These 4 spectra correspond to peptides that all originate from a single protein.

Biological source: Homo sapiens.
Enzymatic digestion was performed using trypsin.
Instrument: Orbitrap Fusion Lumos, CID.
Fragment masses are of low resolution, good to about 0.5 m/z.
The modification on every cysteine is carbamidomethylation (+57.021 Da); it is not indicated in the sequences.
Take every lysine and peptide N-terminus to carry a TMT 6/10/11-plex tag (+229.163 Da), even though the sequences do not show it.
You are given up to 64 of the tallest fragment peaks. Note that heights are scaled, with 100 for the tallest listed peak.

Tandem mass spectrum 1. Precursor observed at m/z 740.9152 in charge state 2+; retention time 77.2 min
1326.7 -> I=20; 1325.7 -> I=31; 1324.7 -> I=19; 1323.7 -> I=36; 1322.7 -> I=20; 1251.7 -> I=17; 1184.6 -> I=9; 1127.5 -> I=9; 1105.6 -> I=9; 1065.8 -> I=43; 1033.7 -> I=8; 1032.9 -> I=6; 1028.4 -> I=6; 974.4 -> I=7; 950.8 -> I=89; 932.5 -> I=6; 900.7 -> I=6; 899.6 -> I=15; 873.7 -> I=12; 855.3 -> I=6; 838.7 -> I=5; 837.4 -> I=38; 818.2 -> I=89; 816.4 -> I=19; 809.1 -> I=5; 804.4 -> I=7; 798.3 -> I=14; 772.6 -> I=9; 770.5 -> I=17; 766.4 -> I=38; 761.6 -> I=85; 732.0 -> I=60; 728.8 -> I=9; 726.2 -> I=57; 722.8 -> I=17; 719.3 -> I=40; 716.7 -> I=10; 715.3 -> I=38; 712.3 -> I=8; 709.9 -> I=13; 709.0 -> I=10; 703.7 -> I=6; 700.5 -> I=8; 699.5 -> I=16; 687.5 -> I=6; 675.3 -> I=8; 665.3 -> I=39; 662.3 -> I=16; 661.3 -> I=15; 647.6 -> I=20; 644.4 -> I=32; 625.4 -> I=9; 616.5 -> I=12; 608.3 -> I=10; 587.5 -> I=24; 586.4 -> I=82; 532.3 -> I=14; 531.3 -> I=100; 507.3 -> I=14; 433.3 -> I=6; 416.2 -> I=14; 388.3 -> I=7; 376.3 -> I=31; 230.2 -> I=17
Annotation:
376.3,y1
388.3,a1
416.2,b1
507.3,y2
531.3,b2
532.3,b2 iso1
608.3,y3
644.4,b3
665.3,y4
687.5,a4
715.3,b4
732.0,precursor-H2O++
766.4,y5
816.4,b5
837.4,y6
932.5,y7-H2O
974.4,b7
1105.6,b8
Peptide: WDLATGTMK
Estimated confidence: firm

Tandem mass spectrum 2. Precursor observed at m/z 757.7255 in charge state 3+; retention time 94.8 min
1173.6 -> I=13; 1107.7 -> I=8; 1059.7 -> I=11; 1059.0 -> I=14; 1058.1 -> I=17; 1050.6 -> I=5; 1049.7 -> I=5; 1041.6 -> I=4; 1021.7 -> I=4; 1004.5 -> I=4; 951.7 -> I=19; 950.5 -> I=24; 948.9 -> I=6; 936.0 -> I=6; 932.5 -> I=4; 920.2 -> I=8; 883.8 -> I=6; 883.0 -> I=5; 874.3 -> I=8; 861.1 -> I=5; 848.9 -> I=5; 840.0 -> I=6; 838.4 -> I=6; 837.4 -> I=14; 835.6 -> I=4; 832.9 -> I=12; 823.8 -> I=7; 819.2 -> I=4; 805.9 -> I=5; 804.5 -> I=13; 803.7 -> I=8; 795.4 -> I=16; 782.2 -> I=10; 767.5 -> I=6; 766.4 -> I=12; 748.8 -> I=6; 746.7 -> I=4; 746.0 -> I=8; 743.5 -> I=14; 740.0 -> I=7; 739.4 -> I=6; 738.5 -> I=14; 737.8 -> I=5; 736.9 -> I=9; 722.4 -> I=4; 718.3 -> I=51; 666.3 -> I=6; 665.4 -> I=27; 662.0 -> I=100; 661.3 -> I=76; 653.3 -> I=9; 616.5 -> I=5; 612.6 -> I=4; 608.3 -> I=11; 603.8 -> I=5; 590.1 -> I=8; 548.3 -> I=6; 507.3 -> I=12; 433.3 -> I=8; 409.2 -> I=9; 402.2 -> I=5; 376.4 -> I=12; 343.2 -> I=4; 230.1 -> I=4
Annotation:
376.4,y1
402.2,b2
507.3,y2
603.8,b7++
608.3,y3
661.3,b8++
665.4,y4
666.3,y4 iso1
718.3,b9++
766.4,y5
767.5,y5 iso1
795.4,b11-NH3++ or b11-H2O++
803.7,b11++
832.9,b12++
837.4,y6
838.4,y6 iso1
883.0,b13++
932.5,y7-H2O
950.5,y7
951.7,y7 iso1
Peptide: GDREWFWDLATGTMK
Estimated confidence: firm

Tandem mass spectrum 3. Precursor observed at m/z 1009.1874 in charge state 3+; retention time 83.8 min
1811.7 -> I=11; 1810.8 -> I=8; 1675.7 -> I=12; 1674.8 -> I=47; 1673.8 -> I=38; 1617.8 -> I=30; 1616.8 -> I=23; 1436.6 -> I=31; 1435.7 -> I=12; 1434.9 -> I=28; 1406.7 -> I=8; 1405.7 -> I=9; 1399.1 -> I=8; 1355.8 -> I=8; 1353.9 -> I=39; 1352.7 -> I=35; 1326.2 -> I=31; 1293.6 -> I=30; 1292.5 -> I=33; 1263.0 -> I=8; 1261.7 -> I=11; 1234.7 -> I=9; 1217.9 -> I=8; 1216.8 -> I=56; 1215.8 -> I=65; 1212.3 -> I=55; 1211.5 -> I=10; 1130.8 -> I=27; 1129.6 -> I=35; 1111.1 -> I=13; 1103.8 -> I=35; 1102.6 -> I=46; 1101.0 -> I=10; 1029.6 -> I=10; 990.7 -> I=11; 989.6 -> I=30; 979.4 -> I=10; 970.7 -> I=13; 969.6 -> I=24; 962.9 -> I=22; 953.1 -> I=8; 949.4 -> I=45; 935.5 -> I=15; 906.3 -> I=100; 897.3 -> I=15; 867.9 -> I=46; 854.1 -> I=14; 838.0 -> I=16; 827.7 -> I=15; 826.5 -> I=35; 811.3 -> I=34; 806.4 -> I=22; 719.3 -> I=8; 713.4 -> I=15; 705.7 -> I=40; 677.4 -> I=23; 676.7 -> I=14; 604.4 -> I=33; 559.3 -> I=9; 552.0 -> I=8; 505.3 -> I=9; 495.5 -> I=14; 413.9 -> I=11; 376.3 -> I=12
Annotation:
376.3,y1
413.9,b7++
495.5,b8++
505.3,y2
552.0,b9++
559.3,b4
604.4,y3
677.4,b11++
705.7,b12++
713.4,b6
719.3,y4
806.4,y5
811.3,b14++
826.5,b7
827.7,b7 iso1
867.9,b15++
906.3,y13++
949.4,b16++
962.9,y14++
969.6,y6
970.7,y6 iso1
989.6,b8
990.7,b8 iso1
1101.0,y16++
1102.6,b9
1129.6,y7
1211.5,b20++
1215.8,b10
1216.8,b10 iso1
1263.0,y20++
1292.5,y8
1293.6,y8 iso1
1352.7,b11
1405.7,y9
1406.7,y9 iso1
1616.8,y11
1673.8,y12
1674.8,y12 iso1
1810.8,y13
1811.7,y13 iso1
Peptide: SANGPGLYLIHGPNLYCYSDVEK
Estimated confidence: firm

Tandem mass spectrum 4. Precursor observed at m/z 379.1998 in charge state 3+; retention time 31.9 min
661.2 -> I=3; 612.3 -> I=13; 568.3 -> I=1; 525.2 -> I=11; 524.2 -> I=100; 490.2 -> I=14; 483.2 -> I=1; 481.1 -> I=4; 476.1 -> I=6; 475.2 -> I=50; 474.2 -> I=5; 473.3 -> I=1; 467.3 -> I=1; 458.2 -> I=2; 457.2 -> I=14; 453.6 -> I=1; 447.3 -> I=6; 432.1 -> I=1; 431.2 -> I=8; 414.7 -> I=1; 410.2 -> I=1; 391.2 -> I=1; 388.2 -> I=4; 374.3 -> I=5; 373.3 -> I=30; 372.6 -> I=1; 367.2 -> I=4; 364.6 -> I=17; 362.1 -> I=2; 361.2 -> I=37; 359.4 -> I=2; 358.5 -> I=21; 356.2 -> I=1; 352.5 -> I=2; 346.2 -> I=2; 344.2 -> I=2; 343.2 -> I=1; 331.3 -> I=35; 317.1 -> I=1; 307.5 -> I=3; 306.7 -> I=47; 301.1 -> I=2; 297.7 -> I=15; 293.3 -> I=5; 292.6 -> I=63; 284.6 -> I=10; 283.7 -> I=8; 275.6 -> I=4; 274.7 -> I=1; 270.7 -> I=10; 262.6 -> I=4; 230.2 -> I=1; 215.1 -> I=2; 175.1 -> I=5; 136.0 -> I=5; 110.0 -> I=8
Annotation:
110.0,imm H
136.0,imm Y
175.1,y1
262.6,y3++
297.7,b4-H2O++
306.7,b4++
331.3,y4++
361.2,y2
362.1,y2 iso1
373.3,precursor-H2O+++
388.2,b5++
447.3,a3
457.2,b3-H2O
458.2,b3-H2O iso1
475.2,b3
476.1,b3 iso1
524.2,y3
525.2,y3 iso1
612.3,b4
661.2,y4
Peptide: SGTHYWR
Estimated confidence: firm

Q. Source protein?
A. Hemopexin (HPX, P02790).

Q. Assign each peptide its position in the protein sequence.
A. GDREWFWDLATGTMK (164-178), WDLATGTMK (170-178), SGTHYWR (278-284), SANGPGLYLIHGPNLYCYSDVEK (419-441).

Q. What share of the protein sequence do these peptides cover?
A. 45 out of 462 residues (10%).